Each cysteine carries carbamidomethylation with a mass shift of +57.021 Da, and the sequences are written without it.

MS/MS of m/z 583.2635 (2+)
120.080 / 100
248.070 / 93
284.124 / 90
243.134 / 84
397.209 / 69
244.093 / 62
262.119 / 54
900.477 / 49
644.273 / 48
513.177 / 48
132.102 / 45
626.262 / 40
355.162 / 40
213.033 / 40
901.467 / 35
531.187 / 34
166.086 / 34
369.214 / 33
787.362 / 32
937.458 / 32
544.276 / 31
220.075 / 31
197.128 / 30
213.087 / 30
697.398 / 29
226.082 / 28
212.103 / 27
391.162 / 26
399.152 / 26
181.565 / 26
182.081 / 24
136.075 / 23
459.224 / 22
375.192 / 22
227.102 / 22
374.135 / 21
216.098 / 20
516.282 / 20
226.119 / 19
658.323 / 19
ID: SCPDALFNEL (secure, 99%)
Mods: only the fixed ones
Elemental formula: C50H76N12O18S
Precursor error: +0.3 ppm
Cleavages seen: 5 of 9
From protein: Syntaxin-binding protein 1 (STXBP1, P61764)
Taxon: Homo sapiens
Observed mass: 1164.512 Da
Peptide ends: one end was not made by the enzyme
Assignments:
120.080 / 100 imm. F
248.070 / 93 b2
284.124 / 90 int. PDA
243.134 / 84 y2-H2O
397.209 / 69 int. PDAL
244.093 / 62 none
262.119 / 54 none
900.477 / 49 none
644.273 / 48 b6
513.177 / 48 b5-H2O
132.102 / 45 y1
626.262 / 40 b6-H2O
355.162 / 40 none
213.033 / 40 none
901.467 / 35 none
531.187 / 34 b5
166.086 / 34 none
369.214 / 33 none
787.362 / 32 none
937.458 / 32 none
544.276 / 31 int. PDALF
220.075 / 31 a2
197.128 / 30 none
213.087 / 30 none
697.398 / 29 none
226.082 / 28 none
212.103 / 27 none
391.162 / 26 int. FNE
399.152 / 26 none
181.565 / 26 none
182.081 / 24 none
136.075 / 23 none
459.224 / 22 none
375.192 / 22 y3
227.102 / 22 none
374.135 / 21 none
216.098 / 20 none
516.282 / 20 none
226.119 / 19 none
658.323 / 19 int. PDALFN

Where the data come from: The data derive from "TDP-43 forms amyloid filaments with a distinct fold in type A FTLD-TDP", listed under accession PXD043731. The specimen is from Homo sapiens. Proteolysis: chymotrypsin. MS2 spectra: HCD, acquired on Orbitrap Eclipse.